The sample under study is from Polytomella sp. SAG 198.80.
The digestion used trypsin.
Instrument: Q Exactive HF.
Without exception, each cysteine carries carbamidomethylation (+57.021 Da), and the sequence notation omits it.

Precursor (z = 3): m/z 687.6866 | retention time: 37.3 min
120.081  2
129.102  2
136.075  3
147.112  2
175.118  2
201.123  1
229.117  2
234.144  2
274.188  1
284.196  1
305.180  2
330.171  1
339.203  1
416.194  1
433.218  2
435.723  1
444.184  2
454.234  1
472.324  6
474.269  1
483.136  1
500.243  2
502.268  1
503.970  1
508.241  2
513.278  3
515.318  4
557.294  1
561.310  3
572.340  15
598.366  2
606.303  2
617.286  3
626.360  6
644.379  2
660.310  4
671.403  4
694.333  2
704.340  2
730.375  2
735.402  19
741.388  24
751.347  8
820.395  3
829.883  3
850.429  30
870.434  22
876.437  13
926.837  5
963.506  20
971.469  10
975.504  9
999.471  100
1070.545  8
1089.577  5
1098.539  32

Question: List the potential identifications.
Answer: LRDQLDEEVLDYGPLASK
Match probability: 99%

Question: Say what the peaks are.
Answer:
y1-H2O 129.102
imm Y 136.075
y1 147.112
y4-NH3²⁺ 201.123
internal-LD 229.117
y2 234.144
y3 305.180
internal-GPLA 339.203
b7²⁺ 435.723
b8²⁺ 500.243
b4 513.278
y5 515.318
y6 572.340
a5 598.366
b5 626.360
y7 735.402
b6 741.388
y8 850.429
b7 870.434
y9 963.506
b8 999.471
a9 1070.545
b9 1098.539

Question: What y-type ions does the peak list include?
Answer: y1, y2, y3, y5, y6, y7, y8 and y9.

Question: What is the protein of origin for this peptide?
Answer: MI domain-containing protein (PPAR00522_LOCUS18303, A0A7S0VDS0, Polytomella parva), residues 160 to 177.

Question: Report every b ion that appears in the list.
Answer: b4, b5, b6, b7, b8 and b9.

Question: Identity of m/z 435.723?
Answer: For m/z 435.723, the assignment is b7²⁺: the first 7 residues (LRDQLDE), charge 2+.